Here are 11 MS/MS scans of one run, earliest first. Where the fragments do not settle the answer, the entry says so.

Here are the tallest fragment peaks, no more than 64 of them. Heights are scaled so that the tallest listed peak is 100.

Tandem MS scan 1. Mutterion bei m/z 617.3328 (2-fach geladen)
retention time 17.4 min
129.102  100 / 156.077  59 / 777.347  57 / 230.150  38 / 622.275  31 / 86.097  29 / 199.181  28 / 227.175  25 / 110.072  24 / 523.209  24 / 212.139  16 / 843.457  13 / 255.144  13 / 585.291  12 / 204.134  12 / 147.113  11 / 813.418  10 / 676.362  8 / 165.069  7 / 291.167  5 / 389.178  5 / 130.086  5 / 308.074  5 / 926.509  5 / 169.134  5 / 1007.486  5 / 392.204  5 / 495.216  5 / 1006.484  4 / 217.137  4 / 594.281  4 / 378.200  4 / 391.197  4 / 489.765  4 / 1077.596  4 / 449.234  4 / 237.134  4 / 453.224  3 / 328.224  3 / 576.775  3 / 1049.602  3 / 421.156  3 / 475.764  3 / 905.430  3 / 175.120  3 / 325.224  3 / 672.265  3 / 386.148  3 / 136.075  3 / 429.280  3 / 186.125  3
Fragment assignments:
156.077	y1
777.347	y7
230.150	internal-TK
622.275	internal-PGC[+57.0215]AHV
86.097	L/I immonium
199.181	a2
227.175	b2
110.072	H immonium
523.209	internal-PGC[+57.0215]AH
212.139	internal-TK-H2O
255.144	y2
389.178	y7^2
1007.486	y9+i
392.204	y3
1006.484	y9
489.765	b9^2
1077.596	b10
237.134	y2-H2O
453.224	y8^2
328.224	b3
905.430	y8
386.148	internal-PGC[+57.0215]A
Putative IDs:
1. LLTKPGC[+57.0215]AHVH at M+1 0.99
From protein: lysozyme (DPMN_110550, A0A9D4KC82)
Position in protein: 149-159
Taxon: Dreissena polymorpha

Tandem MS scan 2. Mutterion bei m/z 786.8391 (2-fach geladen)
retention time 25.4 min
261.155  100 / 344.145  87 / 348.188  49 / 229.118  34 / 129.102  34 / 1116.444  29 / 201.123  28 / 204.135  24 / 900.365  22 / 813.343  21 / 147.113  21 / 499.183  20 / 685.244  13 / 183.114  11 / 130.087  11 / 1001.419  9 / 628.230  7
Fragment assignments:
261.155	y3
344.145	b3
348.188	y4
229.118	b2
129.102	y1-H2O
1116.444	y11
201.123	a2
204.135	y2
900.365	y9
813.343	y8
147.113	y1
499.183	y5
685.244	y7
130.087	y1-NH3
1001.419	y10
628.230	y6
Putative IDs:
1. LDDLDTSKGEC[+47.9847]SGGK 0.90
From protein: Superoxide dismutase copper/zinc binding domain-containing protein (DPMN_117744, A0A9D4JL19)
Position in protein: 63-77
Taxon: Dreissena polymorpha

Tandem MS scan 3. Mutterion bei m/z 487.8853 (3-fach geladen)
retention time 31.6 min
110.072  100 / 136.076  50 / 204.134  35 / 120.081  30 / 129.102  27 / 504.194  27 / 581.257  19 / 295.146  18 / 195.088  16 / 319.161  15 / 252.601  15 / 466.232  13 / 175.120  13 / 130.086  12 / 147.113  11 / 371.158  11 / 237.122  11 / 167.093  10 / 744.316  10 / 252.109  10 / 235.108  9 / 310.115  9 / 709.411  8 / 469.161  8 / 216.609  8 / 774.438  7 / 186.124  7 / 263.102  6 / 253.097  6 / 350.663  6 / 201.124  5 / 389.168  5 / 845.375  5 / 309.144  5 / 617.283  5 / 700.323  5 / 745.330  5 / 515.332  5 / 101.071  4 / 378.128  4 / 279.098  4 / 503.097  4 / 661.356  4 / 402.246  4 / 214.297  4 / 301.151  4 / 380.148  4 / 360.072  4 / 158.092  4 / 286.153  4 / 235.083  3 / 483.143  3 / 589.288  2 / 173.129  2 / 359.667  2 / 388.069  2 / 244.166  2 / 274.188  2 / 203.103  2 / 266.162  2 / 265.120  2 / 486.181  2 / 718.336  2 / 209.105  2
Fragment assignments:
110.072	H immonium
136.076	Y immonium
204.134	y2
120.081	F immonium
129.102	y1-H2O
504.194	b4
581.257	y5
195.088	b3^2
319.161	y3
252.601	b4^2
466.232	y4
130.086	y1-NH3
147.113	y1
371.158	b3-H2O
237.122	internal-TY-CO
744.316	y6
252.109	b2
235.108	internal-DF-CO
186.124	y2-H2O
263.102	internal-DF
350.663	b6-H2O^2
389.168	b3
845.375	y7
309.144	b5^2
617.283	b5
700.323	b6-H2O
378.128	internal-DFD
279.098	internal-YD
301.151	y3-H2O
380.148	internal-TYD
589.288	a5
359.667	b6^2
265.120	internal-TY
486.181	b4-H2O
Putative IDs:
1. GH[+57.0215]HDITYDFDGK 0.65

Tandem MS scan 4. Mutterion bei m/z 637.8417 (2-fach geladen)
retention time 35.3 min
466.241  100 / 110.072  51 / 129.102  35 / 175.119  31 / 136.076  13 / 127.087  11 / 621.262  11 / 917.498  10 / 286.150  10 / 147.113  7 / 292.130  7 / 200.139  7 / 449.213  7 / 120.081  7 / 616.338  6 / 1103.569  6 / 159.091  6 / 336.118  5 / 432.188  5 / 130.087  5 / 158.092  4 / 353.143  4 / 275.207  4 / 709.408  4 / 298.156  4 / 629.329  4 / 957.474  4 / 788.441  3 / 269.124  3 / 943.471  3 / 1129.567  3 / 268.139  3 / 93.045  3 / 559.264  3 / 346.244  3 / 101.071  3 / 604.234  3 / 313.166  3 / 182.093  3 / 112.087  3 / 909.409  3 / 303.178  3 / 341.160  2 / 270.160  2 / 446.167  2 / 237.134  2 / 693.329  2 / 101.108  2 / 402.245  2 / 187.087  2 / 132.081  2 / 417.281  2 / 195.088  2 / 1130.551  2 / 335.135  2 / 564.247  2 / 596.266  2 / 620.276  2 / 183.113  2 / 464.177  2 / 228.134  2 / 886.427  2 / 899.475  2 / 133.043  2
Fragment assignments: nothing assigned
Putative IDs: no confident match

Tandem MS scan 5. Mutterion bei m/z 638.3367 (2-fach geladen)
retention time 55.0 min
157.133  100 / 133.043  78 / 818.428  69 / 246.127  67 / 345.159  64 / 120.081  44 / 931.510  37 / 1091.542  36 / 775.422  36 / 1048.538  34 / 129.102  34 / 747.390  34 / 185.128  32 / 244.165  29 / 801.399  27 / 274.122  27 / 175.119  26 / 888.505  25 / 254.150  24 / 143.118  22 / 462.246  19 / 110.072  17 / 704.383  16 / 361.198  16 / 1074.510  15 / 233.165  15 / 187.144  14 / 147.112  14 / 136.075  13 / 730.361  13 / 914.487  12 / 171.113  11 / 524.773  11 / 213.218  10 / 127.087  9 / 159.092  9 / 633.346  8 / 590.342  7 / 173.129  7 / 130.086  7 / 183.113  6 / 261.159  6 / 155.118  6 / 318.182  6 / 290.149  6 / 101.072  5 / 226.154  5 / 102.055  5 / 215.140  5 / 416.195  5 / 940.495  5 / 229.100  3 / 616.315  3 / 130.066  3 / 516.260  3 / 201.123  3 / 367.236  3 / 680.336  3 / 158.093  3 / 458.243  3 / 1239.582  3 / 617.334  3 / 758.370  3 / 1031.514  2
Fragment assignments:
157.133	a2
133.043	C(cam) immonium
818.428	y6
246.127	internal-IC[+57.0215]-CO
345.159	b3
931.510	y7
1091.542	y8
747.390	y5
185.128	b2
801.399	y6-NH3
274.122	internal-IC[+57.0215]
175.119	y1
462.246	y3
361.198	y2
1074.510	y8-NH3
730.361	y5-NH3
914.487	y7-NH3
159.092	W immonium
633.346	y4
616.315	y4-NH3
158.093	y1-NH3
458.243	b4
Putative IDs:
1. AIC[+57.0215]LANK[+43.0058]TWR 0.90
From protein: Sushi, von Willebrand factor type A, EGF and pentraxin domain-containing protein 1 (DPMN_082738, A0A9D3Y9T2)
Position in protein: 3240-3249
Taxon: Dreissena polymorpha

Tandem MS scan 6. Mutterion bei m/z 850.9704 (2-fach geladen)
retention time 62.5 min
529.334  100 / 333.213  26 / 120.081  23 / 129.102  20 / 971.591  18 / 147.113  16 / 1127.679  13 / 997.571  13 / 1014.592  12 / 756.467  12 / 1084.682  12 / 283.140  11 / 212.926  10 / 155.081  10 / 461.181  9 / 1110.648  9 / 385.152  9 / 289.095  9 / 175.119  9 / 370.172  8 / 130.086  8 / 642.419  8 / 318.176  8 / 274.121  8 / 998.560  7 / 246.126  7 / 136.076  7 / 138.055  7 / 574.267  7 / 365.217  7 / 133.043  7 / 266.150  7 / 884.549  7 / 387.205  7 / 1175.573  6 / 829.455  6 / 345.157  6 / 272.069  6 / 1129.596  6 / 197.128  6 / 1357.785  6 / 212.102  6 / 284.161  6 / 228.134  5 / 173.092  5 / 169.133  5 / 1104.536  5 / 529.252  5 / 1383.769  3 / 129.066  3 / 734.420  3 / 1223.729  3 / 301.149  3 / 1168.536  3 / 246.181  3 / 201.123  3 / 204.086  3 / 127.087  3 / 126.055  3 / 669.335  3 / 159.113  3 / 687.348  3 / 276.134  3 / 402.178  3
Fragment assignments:
529.334	y5
333.213	y3
129.102	y1-H2O
147.113	y1
1127.679	y10
997.571	y9-NH3
1014.592	y9
756.467	y7
283.140	b3-H2O
155.081	b2-H2O
461.181	b4
1110.648	y10-NH3
289.095	internal-QC[+57.0215]
130.086	y1-NH3
642.419	y6
274.121	internal-C[+57.0215]L
246.126	internal-C[+57.0215]L-CO
574.267	b5
133.043	C(cam) immonium
266.150	internal-PVS-H2O
387.205	internal-C[+57.0215]LL
197.128	internal-PV
284.161	internal-PVS
228.134	internal-NI
173.092	b2
169.133	internal-PV-CO
1383.769	y12-NH3
1223.729	y11-NH3
301.149	b3
246.181	y2
201.123	internal-LS
669.335	b6-H2O
687.348	b6
402.178	internal-QC[+57.0215]L
Putative IDs:
1. ATQC[+57.0215]LLSK[+43.0058]NIPVSVK 0.90
From protein: Vitellogenin domain-containing protein (DPMN_192633, A0A9D4BFA6)
Position in protein: 543-557
Taxon: Dreissena polymorpha

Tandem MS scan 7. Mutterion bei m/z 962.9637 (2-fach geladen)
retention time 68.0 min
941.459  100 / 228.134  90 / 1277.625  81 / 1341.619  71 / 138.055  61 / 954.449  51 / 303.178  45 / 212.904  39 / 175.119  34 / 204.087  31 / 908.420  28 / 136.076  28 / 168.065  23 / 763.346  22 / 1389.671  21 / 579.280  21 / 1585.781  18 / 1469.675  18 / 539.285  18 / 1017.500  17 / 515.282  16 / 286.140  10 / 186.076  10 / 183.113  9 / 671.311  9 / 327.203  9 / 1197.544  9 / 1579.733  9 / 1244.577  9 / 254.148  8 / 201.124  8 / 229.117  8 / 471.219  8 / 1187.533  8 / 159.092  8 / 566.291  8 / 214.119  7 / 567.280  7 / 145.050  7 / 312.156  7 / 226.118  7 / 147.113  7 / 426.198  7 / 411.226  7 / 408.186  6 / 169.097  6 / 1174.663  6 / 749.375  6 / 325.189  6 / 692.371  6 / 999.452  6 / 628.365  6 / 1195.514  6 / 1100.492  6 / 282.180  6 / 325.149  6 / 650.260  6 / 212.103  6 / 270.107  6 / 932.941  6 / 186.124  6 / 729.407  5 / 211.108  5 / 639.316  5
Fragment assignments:
228.134	b2
1277.625	y12-CH4SO
1341.619	y12
954.449	precursor-NH3^2
579.280	y5
1469.675	y14
515.282	y5-CH4SO
286.140	internal-VEG
671.311	y12^2
327.203	b3
1187.533	y10
566.291	b6-H2O
567.280	b6-NH3
226.118	internal-GAP
147.113	y1
692.371	y6
628.365	y6-CH4SO
650.260	internal-PGSTC[+57.0215]F
211.108	b2-NH3
639.316	y12-CH4SO^2
Putative IDs:
1. LNVEGAPGSTC[+57.0215]FIGM[+15.9949]LDK 0.99

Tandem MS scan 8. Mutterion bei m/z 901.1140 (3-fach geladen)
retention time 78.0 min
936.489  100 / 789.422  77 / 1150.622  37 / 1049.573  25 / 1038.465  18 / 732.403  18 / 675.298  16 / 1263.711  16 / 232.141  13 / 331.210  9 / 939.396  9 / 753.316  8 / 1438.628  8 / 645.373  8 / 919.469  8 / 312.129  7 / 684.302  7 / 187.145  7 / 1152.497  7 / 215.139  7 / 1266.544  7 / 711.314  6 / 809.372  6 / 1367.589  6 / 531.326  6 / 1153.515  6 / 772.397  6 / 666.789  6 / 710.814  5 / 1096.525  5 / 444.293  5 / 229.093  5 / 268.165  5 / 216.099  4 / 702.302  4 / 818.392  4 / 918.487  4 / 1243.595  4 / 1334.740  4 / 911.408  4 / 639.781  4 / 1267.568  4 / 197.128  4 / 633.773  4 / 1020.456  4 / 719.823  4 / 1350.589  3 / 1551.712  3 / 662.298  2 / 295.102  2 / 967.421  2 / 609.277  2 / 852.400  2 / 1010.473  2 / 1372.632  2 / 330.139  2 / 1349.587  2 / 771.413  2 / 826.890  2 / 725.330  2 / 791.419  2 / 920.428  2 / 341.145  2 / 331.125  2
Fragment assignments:
936.489	y9
789.422	y8
1150.622	y11
1049.573	y10
1038.465	b10
732.403	y7
675.298	b13-H2O^2
1263.711	y12
232.141	y2
331.210	y3
939.396	b9
753.316	b8
1438.628	b14
645.373	y6
919.469	y9-NH3
312.129	internal-NNT-H2O
684.302	b13^2
187.145	internal-LT-CO
1152.497	b11
215.139	internal-LT
1266.544	b12
711.314	b14-NH3^2
1367.589	b13
531.326	y5
772.397	y8-NH3
710.814	b14-H2O^2
444.293	y4
229.093	internal-NN
216.099	a3
918.487	y9-H2O
1334.740	y13
197.128	internal-LT-H2O
633.773	b12^2
1020.456	b10-H2O
719.823	b14^2
1350.589	b13-NH3
1551.712	b15
1010.473	a10
330.139	internal-NNT
1349.587	b13-H2O
771.413	y8-H2O
826.890	b16^2
331.125	b4
Putative IDs:
1. ADGSVEGHWVNNTALTLFGSNSIVGR 0.99
From protein: Superoxide dismutase copper/zinc binding domain-containing protein (DPMN_117744, A0A9D4JL19)
Position in protein: 197-222
Taxon: Dreissena polymorpha

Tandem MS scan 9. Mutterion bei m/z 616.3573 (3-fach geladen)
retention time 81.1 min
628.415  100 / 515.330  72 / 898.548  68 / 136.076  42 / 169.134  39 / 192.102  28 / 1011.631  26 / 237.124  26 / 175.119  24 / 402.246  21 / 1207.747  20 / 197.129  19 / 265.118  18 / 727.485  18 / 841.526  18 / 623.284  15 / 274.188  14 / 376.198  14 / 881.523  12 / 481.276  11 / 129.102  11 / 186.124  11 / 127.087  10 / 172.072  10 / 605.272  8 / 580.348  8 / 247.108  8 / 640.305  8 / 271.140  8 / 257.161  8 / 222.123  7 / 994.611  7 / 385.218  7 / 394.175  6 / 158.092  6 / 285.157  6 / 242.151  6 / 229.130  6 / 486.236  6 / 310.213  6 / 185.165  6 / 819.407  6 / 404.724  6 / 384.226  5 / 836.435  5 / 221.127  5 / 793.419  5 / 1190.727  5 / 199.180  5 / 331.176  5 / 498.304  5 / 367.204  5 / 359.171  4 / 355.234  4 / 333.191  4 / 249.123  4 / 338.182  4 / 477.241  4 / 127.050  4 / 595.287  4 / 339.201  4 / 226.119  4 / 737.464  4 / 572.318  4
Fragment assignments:
628.415	y5
515.330	y4
898.548	y8
136.076	Y immonium
169.134	internal-PV-CO
1011.631	y9
237.124	a2
175.119	y1
402.246	y3
1207.747	y11
197.129	internal-PV
265.118	b2
727.485	y6
841.526	y7
623.284	b5-NH3
274.188	y2
376.198	internal-FGK[+43.0058]
881.523	y8-NH3
481.276	internal-PVIGN
172.072	internal-GN
580.348	internal-PVIGNV
247.108	b2-H2O
640.305	b5
271.140	internal-GNV
257.161	y2-NH3
994.611	y9-NH3
385.218	y3-NH3
394.175	b3-H2O
158.092	y1-NH3
285.157	internal-IGN
242.151	internal-LQ
229.130	internal-GK[+43.0058]
310.213	internal-PVI
819.407	b7-NH3
384.226	internal-VIGN
836.435	b7
221.127	internal-TF-CO
1190.727	y11-NH3
498.304	y4-NH3
355.234	internal-LLQ
249.123	internal-TF
Putative IDs:
1. YTFGK[+43.0058]PVIGNVLLQVR 0.90
From protein: Uncharacterized protein (DPMN_108715, A0A9D4K9F4)
Position in protein: 293-308
Taxon: Dreissena polymorpha

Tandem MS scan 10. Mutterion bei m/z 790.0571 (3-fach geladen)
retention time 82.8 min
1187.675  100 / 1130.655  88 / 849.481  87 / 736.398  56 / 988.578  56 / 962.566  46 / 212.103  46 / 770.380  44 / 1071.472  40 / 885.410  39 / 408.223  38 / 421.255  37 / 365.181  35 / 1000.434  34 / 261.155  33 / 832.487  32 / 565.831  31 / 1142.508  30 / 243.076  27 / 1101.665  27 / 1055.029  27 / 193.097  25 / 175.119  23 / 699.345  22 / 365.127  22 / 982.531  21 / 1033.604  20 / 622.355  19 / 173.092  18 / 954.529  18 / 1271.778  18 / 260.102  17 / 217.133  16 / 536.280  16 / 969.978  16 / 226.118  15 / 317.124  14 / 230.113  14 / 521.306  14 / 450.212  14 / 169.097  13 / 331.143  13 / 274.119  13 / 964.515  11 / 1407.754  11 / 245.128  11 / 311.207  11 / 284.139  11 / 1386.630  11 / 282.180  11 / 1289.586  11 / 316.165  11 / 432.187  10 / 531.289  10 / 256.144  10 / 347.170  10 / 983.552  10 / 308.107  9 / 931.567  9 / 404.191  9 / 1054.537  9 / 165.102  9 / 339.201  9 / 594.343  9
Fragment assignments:
770.380	y6
1071.472	y9
885.410	y7
421.255	y3
1000.434	y8
1142.508	y10
1055.029	y18^2
175.119	y1
699.345	y5
982.531	b8
954.529	a8
260.102	b2
536.280	y4
969.978	y16^2
317.124	b3
964.515	b8-H2O
1386.630	y12
1289.586	y11
316.165	internal-PFA
531.289	b9-H2O^2
Putative IDs:
1. GW[+15.9949]GIIRPWPFAADDAYDVFR 0.75

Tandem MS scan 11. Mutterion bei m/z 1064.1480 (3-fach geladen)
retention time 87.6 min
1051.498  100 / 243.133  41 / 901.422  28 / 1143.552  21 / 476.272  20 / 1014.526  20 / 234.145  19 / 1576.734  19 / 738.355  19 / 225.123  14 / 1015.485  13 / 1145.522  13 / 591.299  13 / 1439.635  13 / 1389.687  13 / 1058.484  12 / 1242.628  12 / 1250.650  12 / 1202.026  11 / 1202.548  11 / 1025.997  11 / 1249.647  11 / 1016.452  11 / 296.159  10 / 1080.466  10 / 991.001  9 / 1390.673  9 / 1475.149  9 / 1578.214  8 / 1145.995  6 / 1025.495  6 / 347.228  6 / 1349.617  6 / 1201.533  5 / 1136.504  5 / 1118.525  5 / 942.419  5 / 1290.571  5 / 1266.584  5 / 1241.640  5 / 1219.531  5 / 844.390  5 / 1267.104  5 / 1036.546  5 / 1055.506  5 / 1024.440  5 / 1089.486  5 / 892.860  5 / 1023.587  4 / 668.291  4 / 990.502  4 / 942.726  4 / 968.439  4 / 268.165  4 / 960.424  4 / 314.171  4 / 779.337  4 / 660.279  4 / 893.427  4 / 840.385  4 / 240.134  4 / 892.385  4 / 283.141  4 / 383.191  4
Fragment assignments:
243.133	b2
901.422	b9
1143.552	y9
476.272	y4
1014.526	y8
234.145	y2
738.355	y6
225.123	b2-H2O
1145.522	b20^2
591.299	y5
1389.687	y11
1058.484	precursor-NH3^3
1242.628	y10
296.159	b3-H2O
347.228	y3
1136.504	b20-H2O^2
1024.440	b18^2
892.860	b16-NH3^2
314.171	b3
779.337	b14^2
660.279	b7
383.191	b4-H2O
Putative IDs:
1. ELASSGDIQKFEVDEDFVELYFDELSK plus a calcium ion in place of two protons (+37.947 Da), site not determined 0.90
From protein: Alpha-2-macroglobulin (DPMN_107739, A0A9D4K7I7)
Position in protein: 1534-1560
Taxon: Dreissena polymorpha

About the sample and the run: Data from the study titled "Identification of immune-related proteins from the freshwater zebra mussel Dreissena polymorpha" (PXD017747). The sample under study is from Dreissena polymorpha. The proteins had been digested by trypsin. The measurements were made on Q Exactive HF.